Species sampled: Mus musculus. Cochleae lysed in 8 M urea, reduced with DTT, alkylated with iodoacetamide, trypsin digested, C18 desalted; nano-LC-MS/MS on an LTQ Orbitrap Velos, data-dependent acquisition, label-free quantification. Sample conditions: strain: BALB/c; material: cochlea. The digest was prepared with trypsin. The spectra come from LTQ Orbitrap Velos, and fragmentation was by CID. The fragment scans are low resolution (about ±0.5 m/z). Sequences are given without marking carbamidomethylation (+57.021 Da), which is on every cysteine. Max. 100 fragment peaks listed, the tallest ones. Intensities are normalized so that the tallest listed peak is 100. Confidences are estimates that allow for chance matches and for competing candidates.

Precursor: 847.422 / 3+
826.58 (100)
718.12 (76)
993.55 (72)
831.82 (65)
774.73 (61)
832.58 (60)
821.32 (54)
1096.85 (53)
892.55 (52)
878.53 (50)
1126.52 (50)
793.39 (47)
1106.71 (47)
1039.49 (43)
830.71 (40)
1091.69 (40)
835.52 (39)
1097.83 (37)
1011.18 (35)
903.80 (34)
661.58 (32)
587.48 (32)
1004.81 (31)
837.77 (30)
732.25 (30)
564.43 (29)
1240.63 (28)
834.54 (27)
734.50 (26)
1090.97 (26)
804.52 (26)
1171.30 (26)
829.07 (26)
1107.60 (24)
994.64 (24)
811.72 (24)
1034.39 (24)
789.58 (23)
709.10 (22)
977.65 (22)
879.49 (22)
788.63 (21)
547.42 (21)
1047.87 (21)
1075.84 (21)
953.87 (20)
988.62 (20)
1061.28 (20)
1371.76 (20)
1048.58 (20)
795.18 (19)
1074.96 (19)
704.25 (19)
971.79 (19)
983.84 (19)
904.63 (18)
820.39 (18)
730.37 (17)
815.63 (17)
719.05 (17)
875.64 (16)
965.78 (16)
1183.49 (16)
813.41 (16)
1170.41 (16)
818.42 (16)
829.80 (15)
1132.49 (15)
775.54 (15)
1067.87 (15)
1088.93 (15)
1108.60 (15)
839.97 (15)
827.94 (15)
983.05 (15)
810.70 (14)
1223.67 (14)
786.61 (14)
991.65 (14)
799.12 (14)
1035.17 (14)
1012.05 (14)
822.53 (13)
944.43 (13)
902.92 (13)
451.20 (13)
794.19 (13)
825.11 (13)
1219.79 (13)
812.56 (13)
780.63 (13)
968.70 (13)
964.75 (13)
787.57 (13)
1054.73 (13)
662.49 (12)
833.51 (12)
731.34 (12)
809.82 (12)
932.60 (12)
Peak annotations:
| m/z | ion |
|---|---|
| 587.48 | y5 |
| 734.50 | y6 |
| 821.32 | y7 |
| 878.53 | y8 |
| 993.55 | y9 |
| 1106.71 | y10 |
| 1219.79 | y11 |
| 804.52 | b7 |
| 661.58 | b12²⁺ |
| 718.12 | b13²⁺ |
| 774.73 | b14²⁺ |
| 831.82 | b15²⁺ |
| 903.80 | b17²⁺ |
| 977.65 | b18²⁺ |
| 879.49 | y8 13C |
| 994.64 | y9 13C |
| 1107.60 | y10 13C |
First choice: TGNKDCKADIAFLIDGSFNIGQR
Estimated confidence: 99%
Other possibilities: -
Molecular formula: C109H174N32O36S; Monoisotopic mass: 2539.2489 Da; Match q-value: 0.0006; Taxon: Mus musculus; Neutral mass: 2539.244 Da